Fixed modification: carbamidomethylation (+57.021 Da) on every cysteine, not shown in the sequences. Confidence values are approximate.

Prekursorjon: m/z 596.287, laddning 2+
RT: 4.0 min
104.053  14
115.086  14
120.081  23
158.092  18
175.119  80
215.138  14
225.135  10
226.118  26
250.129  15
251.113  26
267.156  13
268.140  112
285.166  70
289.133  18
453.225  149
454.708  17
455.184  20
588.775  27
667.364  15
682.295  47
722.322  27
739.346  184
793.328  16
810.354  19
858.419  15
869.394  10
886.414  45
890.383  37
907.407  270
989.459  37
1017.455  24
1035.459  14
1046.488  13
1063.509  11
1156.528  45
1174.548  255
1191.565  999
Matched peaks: imm. M 104.053 | imm. F 120.081 | y1-NH3 158.092 | y1 175.119 | internal PQ 226.118 | b2-H2O 267.156 | b2-NH3 268.140 | b2 285.166 | y2-NH3 289.133 | y3 453.225 | internal PQGGD 455.184 | y6 682.295 | b7-NH3 722.322 | b7 739.346 | y7-NH3 793.328 | y7 810.354 | a8 858.419 | b8-NH3 869.394 | b8 886.414 | y8-NH3 890.383 | y8 907.407 | a9 989.459 | b9 1017.455 | y9-NH3 1046.488 | y9 1063.509 | precursor 1191.565
Assignment: QRPQGGDFMR
Confidence in the match: 99%
Elemental formula: C49H78N18O15S
Theoretical neutral mass: 1190.5615 Da
Matched intensity: 83%
Backbone bonds with an ion: 7 of 9
Observed mass: 1190.559 Da

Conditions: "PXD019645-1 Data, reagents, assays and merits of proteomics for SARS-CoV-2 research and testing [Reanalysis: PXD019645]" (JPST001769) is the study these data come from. The data also served to build spectral libraries for DIA and PRM assays of SARS-CoV-2 proteins. Digestion of the proteins employed trypsin. Instrument: Orbitrap Fusion Lumos.